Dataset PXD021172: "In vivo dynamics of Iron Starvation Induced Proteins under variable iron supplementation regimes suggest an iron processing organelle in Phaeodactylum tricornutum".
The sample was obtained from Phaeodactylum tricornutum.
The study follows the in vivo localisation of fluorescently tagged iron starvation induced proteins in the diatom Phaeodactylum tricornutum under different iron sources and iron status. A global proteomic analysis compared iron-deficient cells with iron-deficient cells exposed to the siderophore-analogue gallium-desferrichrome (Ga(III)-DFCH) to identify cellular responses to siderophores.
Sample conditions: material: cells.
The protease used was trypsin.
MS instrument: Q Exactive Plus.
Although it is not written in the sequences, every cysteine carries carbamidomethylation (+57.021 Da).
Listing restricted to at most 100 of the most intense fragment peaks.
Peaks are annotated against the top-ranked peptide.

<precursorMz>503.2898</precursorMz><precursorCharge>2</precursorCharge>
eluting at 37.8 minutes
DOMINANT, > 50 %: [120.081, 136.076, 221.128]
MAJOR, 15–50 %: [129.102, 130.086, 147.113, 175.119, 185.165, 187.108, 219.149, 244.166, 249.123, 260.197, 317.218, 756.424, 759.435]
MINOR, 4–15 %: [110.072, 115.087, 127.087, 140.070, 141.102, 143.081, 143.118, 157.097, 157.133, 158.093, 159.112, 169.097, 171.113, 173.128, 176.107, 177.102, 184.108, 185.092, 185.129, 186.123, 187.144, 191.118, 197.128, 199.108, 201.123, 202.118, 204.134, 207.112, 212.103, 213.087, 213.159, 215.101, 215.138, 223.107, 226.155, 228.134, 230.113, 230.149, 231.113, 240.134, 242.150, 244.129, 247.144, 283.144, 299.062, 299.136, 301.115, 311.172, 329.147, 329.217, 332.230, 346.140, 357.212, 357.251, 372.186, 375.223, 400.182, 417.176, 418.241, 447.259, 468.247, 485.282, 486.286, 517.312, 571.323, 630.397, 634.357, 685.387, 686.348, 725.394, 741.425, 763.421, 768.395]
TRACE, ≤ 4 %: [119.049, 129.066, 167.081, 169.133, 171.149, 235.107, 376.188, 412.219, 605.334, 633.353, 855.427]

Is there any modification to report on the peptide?
No modifications to list.

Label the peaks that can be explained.
immonium F 120.081
y1-NH3 158.093
y1 175.119
a2 219.149
b2 247.144
b3 376.188
y4 418.241
y5 517.312
y6 630.397
y7-H2O 741.425
y7 759.435

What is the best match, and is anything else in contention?
1. FVEIVAATR: 98%

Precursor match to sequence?
Compared with the calculated m/z (503.2900), the error amounts to -0.4 ppm.